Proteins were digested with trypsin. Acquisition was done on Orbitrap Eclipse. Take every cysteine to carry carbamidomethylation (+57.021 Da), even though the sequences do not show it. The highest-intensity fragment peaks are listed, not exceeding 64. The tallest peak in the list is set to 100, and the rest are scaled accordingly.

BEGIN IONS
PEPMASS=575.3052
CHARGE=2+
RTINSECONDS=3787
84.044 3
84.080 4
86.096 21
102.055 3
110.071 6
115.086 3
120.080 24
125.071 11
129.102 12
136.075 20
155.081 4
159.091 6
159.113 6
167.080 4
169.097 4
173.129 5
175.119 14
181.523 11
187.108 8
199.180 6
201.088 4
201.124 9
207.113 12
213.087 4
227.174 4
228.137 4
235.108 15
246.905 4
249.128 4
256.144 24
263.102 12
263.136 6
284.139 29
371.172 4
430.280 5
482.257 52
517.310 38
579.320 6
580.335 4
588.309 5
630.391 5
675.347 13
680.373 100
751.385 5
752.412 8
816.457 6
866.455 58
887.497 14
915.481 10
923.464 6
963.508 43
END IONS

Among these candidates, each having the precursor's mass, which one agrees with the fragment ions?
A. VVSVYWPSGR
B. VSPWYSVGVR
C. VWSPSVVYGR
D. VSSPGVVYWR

Answer: B
Tally of matched b and y ions: 1 for A, 8 for B, 2 for C and 4 for D.

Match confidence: firm
Fragment annotation: immonium Y at 136.08; immonium W at 159.09; a2+ at 159.11; b2-H2O+ at 169.10; y1+ at 175.12; b2+ at 187.11; int. PW-CO at 256.14; int. PW at 284.14; int. SPW at 371.17; y4+ at 430.28; y8++ at 482.26; y5+ at 517.31; y6+ at 680.37; y7+ at 866.46; y8+ at 963.51